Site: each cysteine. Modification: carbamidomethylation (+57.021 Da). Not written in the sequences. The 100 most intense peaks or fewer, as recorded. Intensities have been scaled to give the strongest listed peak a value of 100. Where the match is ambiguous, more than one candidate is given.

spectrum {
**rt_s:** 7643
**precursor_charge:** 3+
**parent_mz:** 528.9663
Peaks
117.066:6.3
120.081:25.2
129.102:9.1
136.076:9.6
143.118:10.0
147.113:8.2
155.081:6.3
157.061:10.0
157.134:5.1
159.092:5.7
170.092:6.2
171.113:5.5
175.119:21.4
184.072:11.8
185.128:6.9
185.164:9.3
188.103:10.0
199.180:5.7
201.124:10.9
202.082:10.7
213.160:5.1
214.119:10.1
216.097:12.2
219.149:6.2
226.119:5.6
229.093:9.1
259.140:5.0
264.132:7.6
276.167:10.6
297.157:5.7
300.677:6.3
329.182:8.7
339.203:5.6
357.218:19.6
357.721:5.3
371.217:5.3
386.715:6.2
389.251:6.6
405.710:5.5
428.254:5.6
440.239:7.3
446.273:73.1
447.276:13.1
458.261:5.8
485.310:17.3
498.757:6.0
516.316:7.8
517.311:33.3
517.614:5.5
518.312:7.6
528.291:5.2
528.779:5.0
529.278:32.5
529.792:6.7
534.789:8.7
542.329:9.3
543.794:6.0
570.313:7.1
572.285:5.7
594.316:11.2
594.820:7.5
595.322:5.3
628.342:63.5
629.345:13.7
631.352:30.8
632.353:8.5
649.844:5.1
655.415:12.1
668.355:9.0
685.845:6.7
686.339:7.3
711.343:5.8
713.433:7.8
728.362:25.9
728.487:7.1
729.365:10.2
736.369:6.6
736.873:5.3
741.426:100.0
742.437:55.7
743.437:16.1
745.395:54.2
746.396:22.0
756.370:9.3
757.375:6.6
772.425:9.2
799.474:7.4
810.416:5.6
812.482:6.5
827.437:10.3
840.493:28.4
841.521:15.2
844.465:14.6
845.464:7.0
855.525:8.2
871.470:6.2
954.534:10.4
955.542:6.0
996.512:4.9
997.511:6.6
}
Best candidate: SGRLDVLVNNAGITR, 99%
Modifications: none; Cleavages seen: 9 of 14; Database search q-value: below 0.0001; Precursor neutral mass: 1583.877 Da; Order not shown by the fragments: S1-V6
Matched peaks: 117.066 = a2, 143.118 = int GI-CO, 171.113 = int GI, 175.119 = y1, 185.164 = int VL-CO, 213.160 = int VL, 214.119 = int VN, 229.093 = int NN, 259.140 = y2-NH3, 276.167 = y2, 371.217 = b7^2, 389.251 = y3, 446.273 = y4, 447.276 = y4 13C, 517.311 = y5, 518.312 = y5 13C, 534.789 = b10^2, 570.313 = b11^2, 628.342 = b6, 629.345 = b6 13C, 631.352 = y6, 632.353 = y6 13C, 713.433 = a7, 741.426 = b7, 745.395 = y7, 746.396 = y7 13C, 827.437 = y8-NH3, 840.493 = b8, 844.465 = y8, 845.464 = y8 13C, 954.534 = b9, 955.542 = b9 13C

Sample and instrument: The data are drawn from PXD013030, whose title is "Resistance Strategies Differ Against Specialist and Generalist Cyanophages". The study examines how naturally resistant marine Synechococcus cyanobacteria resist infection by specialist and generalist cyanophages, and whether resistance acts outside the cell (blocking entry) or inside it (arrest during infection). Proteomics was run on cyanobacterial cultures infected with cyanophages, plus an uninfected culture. Conditions of this sample: organism: Synechococcus; treatment: cyanophage infection. Protein cleavage by trypsin. Instrument and fragmentation method: Q Exactive, HCD.